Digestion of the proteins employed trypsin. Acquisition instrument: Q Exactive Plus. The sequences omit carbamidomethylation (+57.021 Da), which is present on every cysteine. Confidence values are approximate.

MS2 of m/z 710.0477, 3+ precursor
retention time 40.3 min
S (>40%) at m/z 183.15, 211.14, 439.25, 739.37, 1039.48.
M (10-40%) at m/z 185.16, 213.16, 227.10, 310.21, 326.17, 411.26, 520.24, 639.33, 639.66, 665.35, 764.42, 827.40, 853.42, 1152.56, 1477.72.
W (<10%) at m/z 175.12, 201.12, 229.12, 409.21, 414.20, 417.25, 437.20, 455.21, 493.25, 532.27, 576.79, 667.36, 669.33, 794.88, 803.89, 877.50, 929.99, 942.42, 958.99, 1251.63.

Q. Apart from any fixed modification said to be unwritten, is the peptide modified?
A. Negative.

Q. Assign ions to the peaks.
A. y1+ 175.12, y3+ 417.25, y4+ 532.27, y5+ 669.33, y7+ 827.40, y7++ 414.20, y8+ 942.42, y9+ 1039.48, y9++ 520.24, y10+ 1152.56, y10++ 576.79, y11+ 1251.63, y13+ 1477.72, y13++ 739.37, y14++ 803.89, y15++ 853.42, y17+++ 639.33, b2+ 213.16, b3+ 310.21, b8+ 877.50, y14-H2O++ 794.88, a2+ 185.16, int(PI-CO) 183.15, int(VE-CO) 201.12, int(PI) 211.14, int(EP) 227.10, int(VE) 229.12, int(VEP) 326.17, int(PIVE) 439.25, int(VEPE) 455.21, int(PIVEPE) 665.35, y17+++ 13C 639.66

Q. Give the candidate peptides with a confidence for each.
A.
- LVPIVEPEVLPDGTHDIER (confidence 0.99)